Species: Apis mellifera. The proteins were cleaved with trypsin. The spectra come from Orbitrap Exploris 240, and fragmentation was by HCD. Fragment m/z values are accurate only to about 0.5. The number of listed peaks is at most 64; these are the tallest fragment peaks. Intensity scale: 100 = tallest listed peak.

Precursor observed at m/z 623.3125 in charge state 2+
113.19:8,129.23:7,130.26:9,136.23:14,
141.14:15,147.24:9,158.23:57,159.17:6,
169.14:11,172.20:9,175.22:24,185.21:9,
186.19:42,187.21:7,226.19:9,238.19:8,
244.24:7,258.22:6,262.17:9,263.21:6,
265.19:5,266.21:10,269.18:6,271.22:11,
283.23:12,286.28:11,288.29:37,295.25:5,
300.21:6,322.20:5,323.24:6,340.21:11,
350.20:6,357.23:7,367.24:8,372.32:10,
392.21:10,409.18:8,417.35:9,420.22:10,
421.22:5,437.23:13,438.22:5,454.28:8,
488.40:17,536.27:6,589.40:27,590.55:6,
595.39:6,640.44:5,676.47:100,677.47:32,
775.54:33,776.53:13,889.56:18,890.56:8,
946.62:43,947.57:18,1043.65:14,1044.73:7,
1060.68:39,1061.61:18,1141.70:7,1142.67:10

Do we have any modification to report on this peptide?
No modifications to list.

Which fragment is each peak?
175.22: y1, 288.29: y2, 417.35: y3, 488.40: y4, 589.40: y5, 676.47: y6, 775.54: y7, 889.56: y8, 946.62: y9, 1060.68: y10, 186.19: b2, 300.21: b3, 357.23: b4, 271.22: y2-NH3, 169.14: b2-NH3, 283.23: b3-NH3, 340.21: b4-NH3, 454.28: b5-NH3, 640.44: b7-NH3, 158.23: a2, 1043.65: y10-NH3 or a11, 590.55: y5 M+1, 677.47: y6 M+1, 776.53: y7 M+1, 890.56: y8 M+1, 947.57: y9 M+1, 1061.61: y10 M+1

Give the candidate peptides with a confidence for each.
NANGNVSTAELR
Confidence: 0.99

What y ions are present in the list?
y1, y2, y3, y4, y5, y6, y7, y8, y9 and y10.